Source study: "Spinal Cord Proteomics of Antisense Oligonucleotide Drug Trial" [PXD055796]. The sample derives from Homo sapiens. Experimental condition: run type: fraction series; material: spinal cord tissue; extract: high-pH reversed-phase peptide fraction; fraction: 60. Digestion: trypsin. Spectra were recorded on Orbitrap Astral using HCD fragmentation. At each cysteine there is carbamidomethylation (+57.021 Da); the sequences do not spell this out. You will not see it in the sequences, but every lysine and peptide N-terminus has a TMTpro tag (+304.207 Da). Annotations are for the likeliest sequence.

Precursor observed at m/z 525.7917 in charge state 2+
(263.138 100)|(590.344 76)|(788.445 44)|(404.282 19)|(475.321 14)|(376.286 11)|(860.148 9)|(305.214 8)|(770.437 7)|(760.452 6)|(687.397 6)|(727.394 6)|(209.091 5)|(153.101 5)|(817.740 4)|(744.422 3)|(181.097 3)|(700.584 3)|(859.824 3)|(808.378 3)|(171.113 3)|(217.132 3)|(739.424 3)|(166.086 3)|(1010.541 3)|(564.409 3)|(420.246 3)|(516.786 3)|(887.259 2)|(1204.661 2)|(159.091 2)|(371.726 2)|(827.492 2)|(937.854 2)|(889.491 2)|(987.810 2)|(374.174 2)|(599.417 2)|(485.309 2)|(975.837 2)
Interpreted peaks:
y1 +F: 166.086
y2 +P: 263.138
b1 +V: 404.282
b2 +A: 475.321
b3 +D: 590.344
b4 +P: 687.397
b5 +T: 788.445
b5-H2O: 770.437
a1: 376.286
a5: 760.452
precursor-H2O^2: 516.786
intact tag: 305.214
Rank 1: VADPTPF
Confidence: near certain
Bond coverage: 6 of 6 | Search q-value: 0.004 | Protein: Carbonyl reductase [NADPH] 1 (CBR1, P16152) | Residues: 97-103 | Species: Homo sapiens | Neutral mass: 1049.569 Da | Specificity: one end was not made by the enzyme